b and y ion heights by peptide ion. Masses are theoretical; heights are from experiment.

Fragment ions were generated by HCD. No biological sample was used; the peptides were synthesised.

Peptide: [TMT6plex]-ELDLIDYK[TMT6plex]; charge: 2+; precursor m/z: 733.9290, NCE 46
359.213	48	b1
376.276	14	y1
384.229	2	y4++
472.297	12	b2
539.339	26	y2
587.324	100	b3
654.366	7	y3
700.408	13	b4
767.450	2	y4
813.492	3	b5
880.534	2	y5
928.519	7	b6

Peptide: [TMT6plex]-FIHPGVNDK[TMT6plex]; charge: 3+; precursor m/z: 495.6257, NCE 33
303.176	2	y3++
314.194	21	b3++
352.711	1	y4++
362.721	5	b4++
376.276	33	y1
377.239	25	b1
391.232	33	b5++
429.748	100	y6++
440.766	8	b6++
490.323	66	b2
491.303	28	y2
497.787	4	b7++
498.277	4	y7++
555.301	3	b8++
605.346	48	y3
627.382	67	b3
704.414	12	y4
761.435	21	y5
858.488	6	y6

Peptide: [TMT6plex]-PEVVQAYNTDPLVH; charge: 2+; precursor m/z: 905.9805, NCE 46
156.077	100	y1
255.145	17	y2
368.229	1	y3
456.266	64	b2
465.282	2	y4
555.334	50	b3
654.402	30	b4
782.461	26	b5
853.498	14	b6
1016.561	2	b7

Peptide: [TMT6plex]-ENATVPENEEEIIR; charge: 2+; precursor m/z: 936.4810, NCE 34
175.119	34	y1
288.203	5	y2
359.213	36	b1
401.287	15	y3
473.256	25	b2
530.330	18	y4
544.293	29	b3
564.780	2	y9++
645.341	64	b4
659.372	14	y5
744.409	100	b5
788.415	4	y6
902.458	17	y7
970.504	10	b7
1031.500	4	y8
1084.547	4	b8
1128.553	91	y9
1213.590	3	b9
1227.622	18	y10
1328.669	17	y11
1342.632	5	b10
1399.706	9	y12
1471.675	9	b11
1513.749	15	y13
1584.759	3	b12
1697.843	3	b13

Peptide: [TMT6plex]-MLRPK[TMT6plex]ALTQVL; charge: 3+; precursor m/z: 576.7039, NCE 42
132.102	47	y1
231.170	51	y2
315.702	18	b3++
361.211	35	b1
474.295	23	b2
542.857	14	b5++
578.375	25	b6++
627.908	6	y9++
630.396	15	b3
634.917	53	b7++
684.450	11	y10++
685.441	80	b8++
727.449	36	b4
749.471	100	b9++

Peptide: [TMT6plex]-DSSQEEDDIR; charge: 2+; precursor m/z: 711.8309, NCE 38
175.119	18	y1
288.203	100	y2
345.197	11	b1
403.230	11	y3
432.229	5	b2
518.257	4	y4
519.261	6	b3
647.320	10	b4
776.362	11	b5
905.405	4	b6
991.433	1	y8
1020.432	9	b7
1078.465	6	y9
1135.459	29	b8

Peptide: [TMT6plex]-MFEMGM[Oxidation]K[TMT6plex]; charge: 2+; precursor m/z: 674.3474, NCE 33
361.211	100	b1
376.276	37	y1
508.279	38	b2
523.311	4	y2
580.333	15	y3
637.322	75	b3
711.373	19	y4
768.362	28	b4
825.384	15	b5
840.416	11	y5
972.419	4	b6
987.484	17	y6

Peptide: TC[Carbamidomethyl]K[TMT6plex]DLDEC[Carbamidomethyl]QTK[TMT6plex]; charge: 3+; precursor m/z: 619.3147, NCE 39
262.086	12	b2
310.175	8	b3++
367.689	32	b4++
376.276	79	y1
477.323	100	y2
481.744	13	b6++
546.266	8	b7++
605.382	51	y3
734.370	35	b4
765.413	37	y4
847.455	10	b5
894.455	21	y5
962.481	28	b6
1009.482	17	y6
1091.524	12	b7

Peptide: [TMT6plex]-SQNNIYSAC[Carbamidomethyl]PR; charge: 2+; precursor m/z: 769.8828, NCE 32
175.119	25	y1
272.172	50	y2
317.202	55	b1
432.202	15	y3
445.261	37	b2
503.239	13	y4
559.304	26	b3
590.271	32	y5
673.347	69	b4
753.335	69	y6
786.431	100	b5
866.419	23	y7
949.494	56	b6
980.462	32	y8
1036.526	33	b7
1094.505	48	y9
1107.563	52	b8
1222.563	42	y10
1267.594	55	b9

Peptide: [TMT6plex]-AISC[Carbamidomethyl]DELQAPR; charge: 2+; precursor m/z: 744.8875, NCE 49
175.119	44	y1
272.172	40	y2
301.207	100	b1
343.209	12	y3
414.291	36	b2
471.267	4	y4
501.323	14	b3
584.352	9	y5
661.354	5	b4
713.394	9	y6
776.381	40	b5
905.424	15	b6
1018.508	1	b7

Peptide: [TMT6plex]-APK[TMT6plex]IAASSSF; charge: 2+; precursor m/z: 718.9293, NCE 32
166.086	9	y1
253.118	13	y2
301.207	81	b1
340.150	3	y3
398.260	2	b2
427.182	1	y4
470.323	83	b5++
498.219	2	y5
505.842	85	b6++
549.358	99	b7++
568.829	7	y9++
569.257	1	y6
592.874	100	b8++
636.390	85	b9++
682.341	1	y7
755.518	7	b3
868.602	6	b4
939.639	10	b5
1010.676	8	b6
1039.599	4	y8
1097.708	5	b7
1136.651	90	y9
1184.740	2	b8

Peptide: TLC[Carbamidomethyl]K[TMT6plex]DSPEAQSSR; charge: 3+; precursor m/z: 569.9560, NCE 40
175.119	46	y1
215.139	20	b2
262.151	10	y2
349.183	14	y3
387.691	14	y7++
477.242	14	y4
548.279	67	y5
667.349	15	y10++
677.321	36	y6
747.364	38	y11++
774.374	100	y7
847.455	14	b5
861.406	39	y8
976.433	15	y9

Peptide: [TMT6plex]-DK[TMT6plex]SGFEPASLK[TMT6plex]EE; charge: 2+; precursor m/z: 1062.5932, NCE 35
345.197	24	b1
561.813	6	b6++
634.361	37	y3
689.374	11	b9++
702.455	18	b2
747.445	18	y4
789.487	16	b3
834.477	22	y5
846.509	15	b4
890.498	100	y12++
905.514	6	y6
924.545	57	b11++
989.067	51	b12++
993.577	24	b5
1002.567	85	y7
1122.620	64	b6
1131.609	10	y8
1290.709	9	b8
1335.699	8	y10
1377.741	6	b9

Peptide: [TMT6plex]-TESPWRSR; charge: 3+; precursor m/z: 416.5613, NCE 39
175.119	46	y1
209.630	3	y3++
262.151	30	y2
302.669	2	y4++
331.218	32	b1
351.196	17	y5++
394.712	64	y6++
418.252	3	y3
459.233	11	y7++
460.260	82	b2
493.766	8	b6++
547.292	100	b3
604.331	3	y4
701.384	5	y5
788.416	2	y6
830.425	4	b5